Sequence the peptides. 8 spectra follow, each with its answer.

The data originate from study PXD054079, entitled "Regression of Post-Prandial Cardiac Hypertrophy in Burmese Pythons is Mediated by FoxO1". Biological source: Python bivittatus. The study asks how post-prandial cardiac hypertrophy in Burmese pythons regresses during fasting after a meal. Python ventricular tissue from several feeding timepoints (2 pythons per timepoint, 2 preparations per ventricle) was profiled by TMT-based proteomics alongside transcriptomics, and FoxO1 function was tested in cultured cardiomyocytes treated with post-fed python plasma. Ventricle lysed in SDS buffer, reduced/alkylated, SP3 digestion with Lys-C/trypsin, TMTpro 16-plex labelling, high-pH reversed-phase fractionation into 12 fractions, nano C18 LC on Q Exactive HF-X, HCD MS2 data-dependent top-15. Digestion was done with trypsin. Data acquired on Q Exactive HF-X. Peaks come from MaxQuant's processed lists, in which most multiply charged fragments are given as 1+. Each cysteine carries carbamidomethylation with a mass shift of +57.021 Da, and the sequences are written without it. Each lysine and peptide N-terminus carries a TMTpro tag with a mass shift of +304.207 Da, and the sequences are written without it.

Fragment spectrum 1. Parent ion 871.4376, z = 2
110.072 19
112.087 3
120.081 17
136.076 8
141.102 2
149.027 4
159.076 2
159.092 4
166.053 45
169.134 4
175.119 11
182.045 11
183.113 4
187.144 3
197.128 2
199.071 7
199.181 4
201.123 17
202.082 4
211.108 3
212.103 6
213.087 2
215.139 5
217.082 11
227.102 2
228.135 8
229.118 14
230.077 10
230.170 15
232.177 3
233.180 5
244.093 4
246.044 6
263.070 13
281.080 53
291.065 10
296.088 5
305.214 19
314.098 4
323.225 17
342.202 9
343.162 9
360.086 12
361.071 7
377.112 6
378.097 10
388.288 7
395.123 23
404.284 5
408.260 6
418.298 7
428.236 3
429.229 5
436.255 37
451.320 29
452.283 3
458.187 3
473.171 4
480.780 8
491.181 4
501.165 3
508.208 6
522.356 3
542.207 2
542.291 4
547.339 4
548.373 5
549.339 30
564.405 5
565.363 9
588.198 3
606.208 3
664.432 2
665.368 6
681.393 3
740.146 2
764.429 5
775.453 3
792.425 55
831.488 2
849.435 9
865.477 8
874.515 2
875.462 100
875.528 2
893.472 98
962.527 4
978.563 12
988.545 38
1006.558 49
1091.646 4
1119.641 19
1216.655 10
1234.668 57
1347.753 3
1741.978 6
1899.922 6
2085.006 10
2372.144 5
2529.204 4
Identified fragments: y1 +M[+15.9949] at 166.053, y2 +D at 281.080, y3 +N at 395.123, y4 +L at 508.208, b1 +M at 436.255, b2 +L at 549.339, b4 +DQ at 792.425, b5 +T at 893.472, b6 +L at 1006.558, b7 +L at 1119.641, b8 +D at 1234.668, b9 +L at 1347.753, y2-64 at 217.082, y2-18 at 263.070, y3-18 at 377.112, y3-17 at 378.097, y4-17 at 491.181, y5-17 at 606.208, b5-18 at 875.462, b6-18 at 988.545, b8-18 at 1216.655, a1 at 408.260, a4 at 764.429, a5 at 865.477, a6 at 978.563, a7 at 1091.646, int. TL-28 at 187.144, int. TL-18 at 197.128, int. LD-28 at 201.123, int. ND-28 at 202.082, int. TL at 215.139, int. LN at 228.135, int. LD at 229.118, int. ND at 230.077, int. DQ at 244.093, int. LLD at 342.202, int. DLN at 343.162, int. DLND at 458.187, tag ion at 305.214
Match: MLDQTLLDLNDM[+15.9949]
Confidence in the match: almost certain, 99%

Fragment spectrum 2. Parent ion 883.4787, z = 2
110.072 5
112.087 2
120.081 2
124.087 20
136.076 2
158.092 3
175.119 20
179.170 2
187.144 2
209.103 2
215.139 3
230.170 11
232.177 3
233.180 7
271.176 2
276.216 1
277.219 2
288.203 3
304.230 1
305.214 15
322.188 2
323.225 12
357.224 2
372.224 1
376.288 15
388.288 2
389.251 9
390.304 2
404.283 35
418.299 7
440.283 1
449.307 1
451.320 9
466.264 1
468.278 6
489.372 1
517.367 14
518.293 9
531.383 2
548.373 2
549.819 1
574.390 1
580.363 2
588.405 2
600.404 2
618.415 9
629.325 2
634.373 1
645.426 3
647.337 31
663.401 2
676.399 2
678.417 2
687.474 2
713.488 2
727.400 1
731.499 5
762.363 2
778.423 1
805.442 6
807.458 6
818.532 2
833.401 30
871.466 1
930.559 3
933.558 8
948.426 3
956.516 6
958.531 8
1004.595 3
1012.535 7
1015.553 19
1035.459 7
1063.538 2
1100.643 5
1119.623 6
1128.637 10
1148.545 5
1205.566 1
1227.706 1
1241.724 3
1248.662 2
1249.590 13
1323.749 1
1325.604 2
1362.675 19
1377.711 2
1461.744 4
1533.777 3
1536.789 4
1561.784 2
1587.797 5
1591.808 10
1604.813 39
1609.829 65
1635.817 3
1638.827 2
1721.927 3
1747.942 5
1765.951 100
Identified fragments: y1 +R at 175.119, y2 +L at 288.203, y3 +T at 389.251, y4 +E at 518.293, y5 +E at 647.337, y6 +D at 762.363, y7 +A at 833.401, y8 +D at 948.426, y9 +S at 1035.459, y10 +L at 1148.545, y11 +T at 1249.590, y12 +I at 1362.675, b1 +V at 404.283, b2 +I at 517.367, b3 +T at 618.415, b4 +L at 731.499, b5 +S at 818.532, b6 +D at 933.558, b7 +A at 1004.595, b8 +D at 1119.623, b9 +E at 1248.662, b10 +E at 1377.711, y1-17 at 158.092, y2-17 at 271.176, y3-17 at 372.224, y5-18 at 629.325, b3-18 at 600.404, b4-18 at 713.488, a1 at 376.288, a2 at 489.372, p at 1765.951, R-17 immonium at 112.087, tag ion at 305.214
Match: VITLSDADEETLR
Confidence in the match: almost certain, 99%

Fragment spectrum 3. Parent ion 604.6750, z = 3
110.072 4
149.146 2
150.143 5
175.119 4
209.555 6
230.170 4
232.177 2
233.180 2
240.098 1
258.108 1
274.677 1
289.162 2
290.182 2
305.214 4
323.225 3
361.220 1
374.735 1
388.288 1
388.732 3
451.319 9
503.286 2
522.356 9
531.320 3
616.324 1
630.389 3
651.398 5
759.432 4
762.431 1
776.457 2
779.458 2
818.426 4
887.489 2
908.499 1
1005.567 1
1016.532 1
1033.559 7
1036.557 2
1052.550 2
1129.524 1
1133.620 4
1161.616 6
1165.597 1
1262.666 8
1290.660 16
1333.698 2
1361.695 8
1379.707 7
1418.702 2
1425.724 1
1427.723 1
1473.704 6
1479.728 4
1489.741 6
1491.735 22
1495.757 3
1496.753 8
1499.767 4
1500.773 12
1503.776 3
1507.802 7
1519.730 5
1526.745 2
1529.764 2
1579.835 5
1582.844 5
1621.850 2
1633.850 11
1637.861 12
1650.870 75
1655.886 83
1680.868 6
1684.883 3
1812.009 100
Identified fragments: y1 +K at 451.319, y2 +A at 522.356, y3 +E at 651.398, y4 +Q at 779.458, y5 +E at 908.499, y6 +Q at 1036.557, y7 +E at 1165.597, b2^2 +SR at 274.677, b4 +VE at 776.457, b4^2 at 388.732, b6 +QE at 1033.559, b7 +Q at 1161.616, b8 +E at 1290.660, b9 +A at 1361.695, y4-17 at 762.431, b2-17 at 531.320, b3-17 at 630.389, b4-17 at 759.432, b5-17 at 887.489, b6-17 at 1016.532, a6 at 1005.567, a7 at 1133.620, a8 at 1262.666, a9 at 1333.698, p at 1812.009, tag ion at 305.214
Match: SRVEQEQEAK
Confidence in the match: almost certain, 99%

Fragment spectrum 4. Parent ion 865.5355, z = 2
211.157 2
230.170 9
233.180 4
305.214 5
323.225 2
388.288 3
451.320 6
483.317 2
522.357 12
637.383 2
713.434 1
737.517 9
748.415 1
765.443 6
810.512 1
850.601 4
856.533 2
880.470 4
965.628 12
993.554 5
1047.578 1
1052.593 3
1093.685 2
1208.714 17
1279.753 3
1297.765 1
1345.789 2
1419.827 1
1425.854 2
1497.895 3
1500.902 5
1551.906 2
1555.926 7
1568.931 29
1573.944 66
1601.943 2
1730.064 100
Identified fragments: y1 +K at 451.320, y2 +A at 522.357, y3 +D at 637.383, y4 +Q at 765.443, y5 +D at 880.470, y6 +I at 993.554, b1 +K at 737.517, b2 +I at 850.601, b3 +D at 965.628, b4 +Q at 1093.685, b5 +D at 1208.714, b6 +A at 1279.753, y4-17 at 748.415, p-18^2 at 856.533, p at 1730.064, tag ion at 305.214
Match: KIDQDAK
Confidence in the match: almost certain, 99%

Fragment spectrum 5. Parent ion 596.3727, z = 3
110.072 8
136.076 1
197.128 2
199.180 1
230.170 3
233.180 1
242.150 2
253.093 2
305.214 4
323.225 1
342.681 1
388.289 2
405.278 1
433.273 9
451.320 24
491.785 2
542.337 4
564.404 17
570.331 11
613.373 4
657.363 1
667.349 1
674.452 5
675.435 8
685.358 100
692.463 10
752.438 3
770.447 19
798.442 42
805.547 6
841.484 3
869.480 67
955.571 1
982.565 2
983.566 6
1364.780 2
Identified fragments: y1 +K at 451.320, y2 +L at 564.404, y3 +Q at 692.463, y4 +I at 805.547, b1 +Q at 433.273, b2 +H at 570.331, b3 +D at 685.358, b4 +I at 798.442, b5 +A at 869.480, b6 +L at 982.565, b6^2 at 491.785, y3-18 at 674.452, y3-17 at 675.435, b3-18 at 667.349, a1 at 405.278, a2 at 542.337, a3 at 657.363, a4 at 770.447, a5 at 841.484, int. IQ at 242.150, int. HD at 253.093, H immonium at 110.072, tag ion at 305.214
Match: QHDIALIQLK
Confidence in the match: almost certain, 99%

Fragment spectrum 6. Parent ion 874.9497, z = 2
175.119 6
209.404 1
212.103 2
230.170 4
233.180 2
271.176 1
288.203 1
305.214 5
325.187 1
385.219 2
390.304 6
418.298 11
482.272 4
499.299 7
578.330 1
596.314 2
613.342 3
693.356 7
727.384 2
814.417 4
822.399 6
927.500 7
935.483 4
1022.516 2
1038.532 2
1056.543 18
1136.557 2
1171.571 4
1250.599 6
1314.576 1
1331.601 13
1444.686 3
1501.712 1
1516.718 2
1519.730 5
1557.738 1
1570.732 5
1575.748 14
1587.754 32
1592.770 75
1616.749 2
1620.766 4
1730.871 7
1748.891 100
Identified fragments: y1 +R at 175.119, y2 +L at 288.203, y4 +PN at 499.299, y5 +N at 613.342, y6 +N at 727.384, y7 +S at 814.417, y8 +L at 927.500, y9 +E at 1056.543, y10 +D at 1171.571, y11 +C at 1331.601, b1 +I at 418.298, b2 +C at 578.330, b3 +D at 693.356, b4 +E at 822.399, b5 +L at 935.483, b6 +S at 1022.516, b7 +N at 1136.557, b8 +N at 1250.599, y2-17 at 271.176, y3-17 at 385.219, y4-17 at 482.272, y5-17 at 596.314, y9-18 at 1038.532, y11-17 at 1314.576, a1 at 390.304, p at 1748.891, int. PNL at 325.187, tag ion at 305.214
Match: ICDELSNNPNLR
Confidence in the match: almost certain, 99%

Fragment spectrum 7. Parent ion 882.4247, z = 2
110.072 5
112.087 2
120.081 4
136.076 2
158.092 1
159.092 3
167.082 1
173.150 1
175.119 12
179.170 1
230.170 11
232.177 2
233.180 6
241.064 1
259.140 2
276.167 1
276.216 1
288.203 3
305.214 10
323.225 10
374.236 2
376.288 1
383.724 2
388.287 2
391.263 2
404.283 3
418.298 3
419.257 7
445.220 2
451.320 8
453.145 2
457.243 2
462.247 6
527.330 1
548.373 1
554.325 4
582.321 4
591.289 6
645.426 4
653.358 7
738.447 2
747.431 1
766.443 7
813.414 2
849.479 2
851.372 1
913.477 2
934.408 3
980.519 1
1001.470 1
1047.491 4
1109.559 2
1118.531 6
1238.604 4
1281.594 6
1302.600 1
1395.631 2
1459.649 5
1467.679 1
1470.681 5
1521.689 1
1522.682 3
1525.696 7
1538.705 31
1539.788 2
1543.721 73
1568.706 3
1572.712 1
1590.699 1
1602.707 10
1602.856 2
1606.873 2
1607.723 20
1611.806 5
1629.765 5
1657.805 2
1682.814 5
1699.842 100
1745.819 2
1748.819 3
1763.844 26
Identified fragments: y1 +R at 175.119, y2 +T at 276.167, y3 +W at 462.247, y4 +E at 591.289, y6 +ME at 851.372, b1 +N at 419.257, b2 +Y at 582.321, b3 +A at 653.358, b4 +L at 766.443, b5 +M[+15.9949] at 913.477, b8 +MEE at 1302.600, y1-17 at 158.092, y2-17 at 259.140, y3-17 at 445.220, y7-64 at 934.408, y8-64 at 1047.491, y9-64 at 1118.531, y10-64 at 1281.594, b5-64 at 849.479, b6-64 at 980.519, b7-64 at 1109.559, b8-64 at 1238.604, b9-18 at 1470.681, b10-17 at 1572.712, a1 at 391.263, a2 at 554.325, a4 at 738.447, p at 1763.844, R-17 immonium at 112.087, Y immonium at 136.076, W immonium at 159.092, tag ion at 305.214
Match: NYALM[+15.9949]MEEWTR
Confidence in the match: almost certain, 99%

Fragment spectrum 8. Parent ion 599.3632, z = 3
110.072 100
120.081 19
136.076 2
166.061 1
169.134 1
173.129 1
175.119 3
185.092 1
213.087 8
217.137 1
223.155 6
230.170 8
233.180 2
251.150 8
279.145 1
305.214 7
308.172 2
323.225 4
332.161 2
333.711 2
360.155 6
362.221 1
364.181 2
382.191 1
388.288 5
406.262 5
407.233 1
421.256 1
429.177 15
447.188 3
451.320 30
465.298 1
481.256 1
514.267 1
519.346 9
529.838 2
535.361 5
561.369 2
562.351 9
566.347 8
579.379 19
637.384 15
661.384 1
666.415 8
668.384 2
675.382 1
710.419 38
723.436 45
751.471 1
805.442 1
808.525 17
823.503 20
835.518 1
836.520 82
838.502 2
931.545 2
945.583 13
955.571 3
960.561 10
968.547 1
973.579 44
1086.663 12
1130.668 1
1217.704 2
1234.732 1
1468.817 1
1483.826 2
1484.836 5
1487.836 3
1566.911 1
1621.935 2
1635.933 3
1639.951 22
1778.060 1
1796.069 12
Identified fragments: y1 +K at 451.320, y2 +Q at 579.379, y3 +M at 710.419, y4 +L at 823.503, y5 +H at 960.561, y7 +GL at 1130.668, b1 +T at 406.262, b2 +L at 519.346, b3 +F at 666.415, b4 +G at 723.436, b5 +L at 836.520, b6 +H at 973.579, b7 +L at 1086.663, b8 +M at 1217.704, y2-18 at 561.369, y2-17 at 562.351, b6-18 at 955.571, a5 at 808.525, a6 at 945.583, p at 1796.069, int. LH-28 at 223.155, int. LH at 251.150, int. GLH at 308.172, int. HLM at 382.191, int. GLHL at 421.256, H immonium at 110.072, F immonium at 120.081, tag ion at 305.214
Match: TLFGLHLMQK
Confidence in the match: almost certain, 99%